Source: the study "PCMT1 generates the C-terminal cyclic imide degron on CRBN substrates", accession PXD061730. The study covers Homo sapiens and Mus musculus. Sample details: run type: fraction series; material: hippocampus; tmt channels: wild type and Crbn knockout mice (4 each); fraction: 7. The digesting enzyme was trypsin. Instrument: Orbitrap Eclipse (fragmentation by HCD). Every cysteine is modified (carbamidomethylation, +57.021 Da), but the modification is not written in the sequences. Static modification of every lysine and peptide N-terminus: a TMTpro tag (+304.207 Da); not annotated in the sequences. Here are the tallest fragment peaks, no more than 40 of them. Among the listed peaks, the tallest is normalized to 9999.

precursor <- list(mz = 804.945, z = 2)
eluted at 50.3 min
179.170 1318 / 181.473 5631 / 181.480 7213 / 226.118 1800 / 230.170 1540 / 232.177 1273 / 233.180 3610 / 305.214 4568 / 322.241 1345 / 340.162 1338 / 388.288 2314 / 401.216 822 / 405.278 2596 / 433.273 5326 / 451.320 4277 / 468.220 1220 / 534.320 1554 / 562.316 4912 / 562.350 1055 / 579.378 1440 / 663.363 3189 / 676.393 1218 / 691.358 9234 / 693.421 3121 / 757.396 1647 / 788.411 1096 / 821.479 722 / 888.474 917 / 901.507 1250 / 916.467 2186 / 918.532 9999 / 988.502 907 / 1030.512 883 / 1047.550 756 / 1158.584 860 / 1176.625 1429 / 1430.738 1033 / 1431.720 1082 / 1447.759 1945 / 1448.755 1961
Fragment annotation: 451.320 [y1 +K]; 579.378 [y2 +Q]; 693.421 [y3 +N]; 821.479 [y4 +Q]; 918.532 [y5 +P]; 1176.625 [y7 +EE]; 433.273 [b1 +Q]; 562.316 [b2 +E]; 691.358 [b3 +E]; 788.411 [b4 +P]; 916.467 [b5 +Q]; 1030.512 [b6 +N]; 562.350 [y2-NH3]; 676.393 [y3-NH3]; 901.507 [y5-NH3]; 405.278 [a1]; 534.320 [a2]; 663.363 [a3]; 888.474 [a5]; 226.118 [internal-PQ]; 340.162 [internal-PQN]; 468.220 [internal-PQNQ]; 305.214 [whole tag]
Proposed peptide: QEEPQNQK (0.99)
Molecular formula: C56[13C]14H115N15[15N]4O23 | Calculated mass: 1607.8764 Da | Share of listed intensity explained: 65% | Backbone bonds with an ion: 7 of 7 | Stretches of unproven order: none